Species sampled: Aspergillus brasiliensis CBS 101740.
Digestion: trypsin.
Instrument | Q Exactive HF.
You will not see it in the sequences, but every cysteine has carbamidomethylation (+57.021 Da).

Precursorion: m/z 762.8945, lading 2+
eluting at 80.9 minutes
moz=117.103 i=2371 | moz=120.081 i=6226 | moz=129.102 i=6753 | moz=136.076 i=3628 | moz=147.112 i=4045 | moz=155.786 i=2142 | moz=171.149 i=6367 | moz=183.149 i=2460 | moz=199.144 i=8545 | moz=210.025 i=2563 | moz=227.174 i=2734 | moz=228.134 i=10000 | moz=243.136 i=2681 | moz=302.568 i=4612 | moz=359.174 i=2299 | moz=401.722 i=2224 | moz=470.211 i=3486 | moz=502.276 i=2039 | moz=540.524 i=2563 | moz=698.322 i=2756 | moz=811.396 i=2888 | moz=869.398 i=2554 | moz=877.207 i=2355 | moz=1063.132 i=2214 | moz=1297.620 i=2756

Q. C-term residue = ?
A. That is lysine (K).

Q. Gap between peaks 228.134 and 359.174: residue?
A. Peak-to-peak difference 131.040; matches methionine (M), residue mass 131.040.

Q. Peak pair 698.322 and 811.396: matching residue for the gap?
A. Gap: 113.074 | Match: leucine or isoleucine (L/I) | Residue mass: 113.084

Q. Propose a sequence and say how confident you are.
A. VQMLELLVECYK [almost certain]

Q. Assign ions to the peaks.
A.
* 129.10 = y1-H2O
* 136.08 = Imm-Y
* 147.11 = y1
* 228.13 = b2
* 359.17 = b3
* 470.21 = y3
* 698.32 = y5
* 811.40 = y6